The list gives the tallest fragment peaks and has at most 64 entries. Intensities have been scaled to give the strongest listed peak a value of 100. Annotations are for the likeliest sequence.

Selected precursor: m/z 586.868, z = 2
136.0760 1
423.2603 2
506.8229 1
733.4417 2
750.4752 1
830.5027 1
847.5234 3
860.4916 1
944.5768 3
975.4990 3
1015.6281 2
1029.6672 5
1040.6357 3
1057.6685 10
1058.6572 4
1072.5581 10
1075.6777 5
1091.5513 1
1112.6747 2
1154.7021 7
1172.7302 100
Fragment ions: 423.26 y4, 733.44 b6-NH3, 750.48 b6, 830.50 b7-NH3, 847.52 b7, 944.58 b8, 1029.67 a9, 1040.64 b9-NH3, 1057.67 b9, 1172.73 parent
What it could be:
- RPRINIPPLP, 0.90
Modified residues: none; Elemental formula: C54H93N17O12; Theoretical neutral mass: 1171.7190 Da; Bond coverage: 4 of 9; From protein: Protein WWC3 (WWC3, Q9ULE0)

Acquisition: The sample derives from Homo sapiens. Recorded for this sample: strain: C1R.B*07:02; material: B-lymphoblastoid cells; genotype: transfected with HLA-B*07:02; treatment: uninfected; extract: HLA class I peptides immunopurified with W6/32 antibody; fraction: pool 5. Peptides analyzed as is, no protease digest. The spectra were recorded on Q Exactive.